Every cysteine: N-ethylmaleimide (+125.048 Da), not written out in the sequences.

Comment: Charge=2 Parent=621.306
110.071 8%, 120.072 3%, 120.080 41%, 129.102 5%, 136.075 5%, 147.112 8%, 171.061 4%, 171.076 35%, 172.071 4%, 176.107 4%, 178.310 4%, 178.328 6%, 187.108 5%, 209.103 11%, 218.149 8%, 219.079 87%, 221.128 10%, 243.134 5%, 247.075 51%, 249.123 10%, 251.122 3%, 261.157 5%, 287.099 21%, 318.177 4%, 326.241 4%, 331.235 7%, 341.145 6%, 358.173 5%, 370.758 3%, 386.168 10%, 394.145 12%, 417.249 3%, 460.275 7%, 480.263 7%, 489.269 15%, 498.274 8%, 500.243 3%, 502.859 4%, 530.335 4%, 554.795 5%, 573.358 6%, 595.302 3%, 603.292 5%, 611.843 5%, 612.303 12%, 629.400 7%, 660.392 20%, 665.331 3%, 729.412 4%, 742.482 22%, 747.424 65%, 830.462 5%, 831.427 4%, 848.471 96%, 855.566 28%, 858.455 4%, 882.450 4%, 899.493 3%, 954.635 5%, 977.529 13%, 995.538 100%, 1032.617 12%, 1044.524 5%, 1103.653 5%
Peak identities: {"F immonium": 120.080, "y1-H2O": 129.102, "y1": 147.112, "y2": 218.149, "a2": 219.079, "internal FT-CO": 221.128, "internal LE": 243.134, "b2": 247.075, "internal FT": 249.123, "y3": 331.235, "b3": 394.145, "y4": 460.275, "y9-H2O 2+": 489.269, "y9 2+": 498.274, "y5": 573.358, "p-H2O 2+": 612.303, "y6": 660.392, "y7-H2O": 729.412, "y7": 747.424, "y8-H2O": 830.462, "y8": 848.471, "y9-H2O": 977.529, "y9": 995.538}
Rank 1: DMFTSSLEIAK (near certain, 99%)
Formula: C54H88N12O19S | Backbone bonds with an ion: 9 of 10 | Residues the ladder does not order: D1-M2

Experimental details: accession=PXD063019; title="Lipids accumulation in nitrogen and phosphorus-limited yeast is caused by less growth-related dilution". Species listed for the study: Yarrowia lipolytica and Rhodotorula toruloides. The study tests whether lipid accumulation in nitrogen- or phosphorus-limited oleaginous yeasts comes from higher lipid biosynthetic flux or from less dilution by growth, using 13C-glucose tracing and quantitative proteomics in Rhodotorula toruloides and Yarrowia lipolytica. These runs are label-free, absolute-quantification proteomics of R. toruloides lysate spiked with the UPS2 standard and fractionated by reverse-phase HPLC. Digestion: trypsin. Fragment ions were generated by HCD.